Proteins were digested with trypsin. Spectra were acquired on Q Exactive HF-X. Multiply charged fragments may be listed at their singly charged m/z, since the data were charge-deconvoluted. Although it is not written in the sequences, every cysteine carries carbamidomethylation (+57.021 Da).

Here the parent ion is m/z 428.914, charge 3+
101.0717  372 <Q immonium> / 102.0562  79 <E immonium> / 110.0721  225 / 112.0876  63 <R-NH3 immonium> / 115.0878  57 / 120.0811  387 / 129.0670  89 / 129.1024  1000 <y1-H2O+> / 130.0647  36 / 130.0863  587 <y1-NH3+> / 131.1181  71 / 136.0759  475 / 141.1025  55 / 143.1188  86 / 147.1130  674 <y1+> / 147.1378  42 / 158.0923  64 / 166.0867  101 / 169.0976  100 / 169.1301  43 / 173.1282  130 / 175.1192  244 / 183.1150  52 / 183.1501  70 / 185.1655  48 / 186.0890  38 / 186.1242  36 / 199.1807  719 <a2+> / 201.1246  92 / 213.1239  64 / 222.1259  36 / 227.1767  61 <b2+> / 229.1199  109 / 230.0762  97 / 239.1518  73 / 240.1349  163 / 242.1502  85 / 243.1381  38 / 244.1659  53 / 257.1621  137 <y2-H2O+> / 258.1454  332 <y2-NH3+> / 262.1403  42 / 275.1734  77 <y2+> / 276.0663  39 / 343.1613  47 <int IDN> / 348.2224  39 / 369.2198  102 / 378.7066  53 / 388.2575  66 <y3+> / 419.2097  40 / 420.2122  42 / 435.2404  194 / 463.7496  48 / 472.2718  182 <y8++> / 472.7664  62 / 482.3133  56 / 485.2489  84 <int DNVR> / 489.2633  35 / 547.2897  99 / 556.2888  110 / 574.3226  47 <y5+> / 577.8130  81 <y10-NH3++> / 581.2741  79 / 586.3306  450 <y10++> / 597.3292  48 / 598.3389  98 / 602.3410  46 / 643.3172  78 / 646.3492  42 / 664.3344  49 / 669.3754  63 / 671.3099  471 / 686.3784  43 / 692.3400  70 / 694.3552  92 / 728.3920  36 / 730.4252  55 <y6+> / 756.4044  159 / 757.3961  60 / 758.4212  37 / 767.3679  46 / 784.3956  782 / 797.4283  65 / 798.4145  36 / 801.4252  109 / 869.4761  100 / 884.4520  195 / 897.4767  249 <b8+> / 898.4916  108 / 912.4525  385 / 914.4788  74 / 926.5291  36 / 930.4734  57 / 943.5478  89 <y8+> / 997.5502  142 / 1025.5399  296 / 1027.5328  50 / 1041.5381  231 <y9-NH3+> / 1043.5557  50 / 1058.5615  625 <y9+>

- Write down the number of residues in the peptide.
  Peptide length = 11 residues.

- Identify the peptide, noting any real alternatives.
  IIDNVRGELQK
Certainty: very strong, 99%

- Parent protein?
  Cytoplasmic dynein 1 heavy chain 1 (Dync1h1, P38650), residues 2285 to 2295 (other genes whose proteins hold it: 1).

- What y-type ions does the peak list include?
  y1, y2, y3, y5, y6, y8, y9 and y10.